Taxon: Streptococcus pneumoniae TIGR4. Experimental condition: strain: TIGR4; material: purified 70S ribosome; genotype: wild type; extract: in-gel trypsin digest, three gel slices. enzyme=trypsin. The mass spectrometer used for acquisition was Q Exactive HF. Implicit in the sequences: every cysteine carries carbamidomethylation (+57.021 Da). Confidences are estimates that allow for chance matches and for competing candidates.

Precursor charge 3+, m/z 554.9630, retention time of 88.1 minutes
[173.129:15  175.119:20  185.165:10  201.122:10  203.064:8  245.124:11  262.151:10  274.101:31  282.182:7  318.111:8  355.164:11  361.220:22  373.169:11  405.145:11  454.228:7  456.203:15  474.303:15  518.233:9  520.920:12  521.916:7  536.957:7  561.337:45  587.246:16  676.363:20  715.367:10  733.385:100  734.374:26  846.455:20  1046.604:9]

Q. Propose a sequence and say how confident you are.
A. SDAMLVSLIGDSIVSR
Match probability: 0.99

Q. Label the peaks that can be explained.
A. y7 (733.39); y5 (561.34); b3 (274.10); y3 (361.22); y1 (175.12); y6 (676.36); internal-SL-CO (173.13); y4 (474.30); y2-NH3 (245.12); b4 (405.15); internal-IGDS (373.17); y7-H2O (715.37); internal-SL (201.12); y2 (262.15); b5 (518.23); b2 (203.06); internal-DAM (318.11)

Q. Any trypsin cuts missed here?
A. It has none.

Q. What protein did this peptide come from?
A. Capsular polysaccharide biosynthesis protein Cps4F (cps4F, A0A0H2UNL7), residues 299 to 314.

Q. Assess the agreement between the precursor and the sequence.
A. The error is +0.8 ppm, given a calculated m/z of 554.9626.